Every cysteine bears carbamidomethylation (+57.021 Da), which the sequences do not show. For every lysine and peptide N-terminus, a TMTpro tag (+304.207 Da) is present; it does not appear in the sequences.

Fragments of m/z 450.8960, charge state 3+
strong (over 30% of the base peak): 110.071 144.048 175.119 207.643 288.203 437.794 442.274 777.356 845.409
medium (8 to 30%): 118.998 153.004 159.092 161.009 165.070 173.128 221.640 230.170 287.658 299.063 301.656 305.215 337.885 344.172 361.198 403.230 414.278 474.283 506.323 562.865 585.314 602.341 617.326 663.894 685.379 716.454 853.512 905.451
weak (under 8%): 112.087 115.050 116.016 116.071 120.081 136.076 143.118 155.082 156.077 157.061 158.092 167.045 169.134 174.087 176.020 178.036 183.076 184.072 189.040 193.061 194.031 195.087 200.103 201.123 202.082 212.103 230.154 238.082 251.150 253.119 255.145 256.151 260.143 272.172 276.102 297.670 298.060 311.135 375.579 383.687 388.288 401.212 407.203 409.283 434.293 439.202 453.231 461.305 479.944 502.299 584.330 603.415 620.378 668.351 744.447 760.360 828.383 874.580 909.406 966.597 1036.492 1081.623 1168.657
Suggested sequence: HCM(ox)QLWR
Confidence: 0.99
Monoisotopic mass: 1349.6657 Da
Bond coverage: 6 of 6
Precursor neutral mass: 1349.666 Da
Stretches of unproven order: none
Peaks accounted for:
y1+: 175.119
y2+: 361.198
y3+: 474.283
y4+: 602.341
y6+: 909.406
b1+: 442.274
b1++: 221.640
b2++: 301.656
b4++: 439.202
y1-NH3+: 158.092
y2-NH3+: 344.172
y4-H2O+: 584.330
y4-NH3+: 585.314
y5-CH4SO+: 685.379
y6-CH4SO+: 845.409
a1+: 414.278
imm(H): 110.071
imm(R-NH3): 112.087
imm(W): 159.092
whole tag: 305.215

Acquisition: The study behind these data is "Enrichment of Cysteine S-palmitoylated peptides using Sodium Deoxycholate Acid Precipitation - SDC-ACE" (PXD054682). Organisms in this study: Acyrthosiphon pisum and Mus musculus. Carbonate membrane enrichment, NEM blocking of free cysteines, Lys-C/trypsin digestion, TMTpro labelling, SDC acid precipitation, DTT de-palmitoylation and iodoacetamide alkylation, high-pH RP fractionation into 20 fractions; nanoLC C18, Orbitrap Exploris 480, HCD. Recorded for this sample: material: tissue membrane protein fraction (pooled TMT mix of six tissues); tmt channels: kidney, heart, brain, liver, brown adipose tissue, white adipose tissue (2 replicates each), tissue mixture; extract: SDC-ACE enriched de-palmitoylated peptides; method: TMTpro labelling, high pH RP fractionation, Orbitrap Exploris 480, HCD; fraction: high pH fraction 04. Digestion: trypsin. Fragmentation method: HCD.